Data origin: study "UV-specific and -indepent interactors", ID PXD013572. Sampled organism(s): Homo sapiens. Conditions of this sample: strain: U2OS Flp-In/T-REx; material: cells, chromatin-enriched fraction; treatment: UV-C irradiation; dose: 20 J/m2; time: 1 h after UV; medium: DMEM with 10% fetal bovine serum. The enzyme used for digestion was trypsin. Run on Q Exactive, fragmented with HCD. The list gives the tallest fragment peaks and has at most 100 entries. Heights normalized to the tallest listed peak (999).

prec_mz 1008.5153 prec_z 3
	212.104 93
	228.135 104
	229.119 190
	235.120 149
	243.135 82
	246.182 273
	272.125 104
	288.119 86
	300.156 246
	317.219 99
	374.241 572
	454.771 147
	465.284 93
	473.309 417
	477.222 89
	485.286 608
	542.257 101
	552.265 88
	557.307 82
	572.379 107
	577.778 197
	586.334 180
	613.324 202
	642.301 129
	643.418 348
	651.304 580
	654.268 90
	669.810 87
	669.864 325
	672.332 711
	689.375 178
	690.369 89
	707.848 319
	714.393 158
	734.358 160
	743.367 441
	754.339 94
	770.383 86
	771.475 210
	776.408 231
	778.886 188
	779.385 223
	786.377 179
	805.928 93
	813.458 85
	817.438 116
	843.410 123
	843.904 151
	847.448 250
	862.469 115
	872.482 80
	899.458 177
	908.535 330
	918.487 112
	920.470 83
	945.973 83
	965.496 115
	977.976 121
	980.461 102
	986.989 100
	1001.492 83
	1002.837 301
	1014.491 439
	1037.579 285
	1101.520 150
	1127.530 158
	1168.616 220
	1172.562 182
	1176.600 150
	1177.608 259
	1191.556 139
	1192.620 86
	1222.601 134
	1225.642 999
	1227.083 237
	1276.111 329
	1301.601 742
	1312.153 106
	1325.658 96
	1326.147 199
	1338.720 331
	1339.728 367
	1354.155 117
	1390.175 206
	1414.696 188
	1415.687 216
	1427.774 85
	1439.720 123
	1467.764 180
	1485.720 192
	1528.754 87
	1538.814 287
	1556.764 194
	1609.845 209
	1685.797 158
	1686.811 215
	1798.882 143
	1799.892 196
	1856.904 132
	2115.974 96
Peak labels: 246.182 is y2 +VK, 317.219 is y3 +A, 374.241 is y4 +G, 473.309 is y5 +V, 572.379 is y6 +V, 643.418 is y7 +A, 771.475 is y8 +Q, 908.535 is y9 +H, 454.771 is y9++, 1037.579 is y10 +E, 1168.616 is y11 +M, 1225.642 is y12 +G, 613.324 is y12++, 1338.720 is y13 +L, 669.864 is y13++, 1467.764 is y14 +E, 1538.814 is y15 +A, 1609.845 is y16 +A, 1176.600 is y24++, 557.307 is b5, 672.332 is b6 +D, 786.377 is b8 +GG, 899.458 is b9 +L, 1014.491 is b10 +D, 1101.520 is b11 +S, 1172.562 is b12 +A, 1301.601 is b13 +E, 651.304 is b13++, 1414.696 is b14 +L, 707.848 is b14++, 1485.720 is b15 +A, 743.367 is b15++, 1556.764 is b16 +A, 778.886 is b16++, 1685.797 is b17 +E, 843.410 is b17++, 1798.882 is b18 +L, 2115.974 is b21 +GME, 1276.111 is b25++, 1325.658 is b26++ +V, 1354.155 is b27++ +G, 542.257 is b11-H2O++, 577.778 is b12-H2O++, 642.301 is b13-H2O++, 734.358 is b15-H2O++, 1002.837 is prec-NH3+++, 228.135 is GGL internal, 229.119 is LD internal, 243.135 is LE internal, 272.125 is AAE internal, 288.119 is EAS internal, 300.156 is ELG internal, 779.385 is b16++ M+1, 1339.728 is y13 M+1, 1686.811 is b17 M+1, 1799.892 is b18 M+1
Shortlist: {"RLEASDGGLDSAELAAELGMEHQAVVGAVK": 0.99}
Modified residues: none; Formula: C127H211N37O46S; Bond coverage: 23 of 29; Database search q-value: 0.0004; Neutral mass: 3022.524 Da; Residues the ladder does not order: R1-S5, V29-K30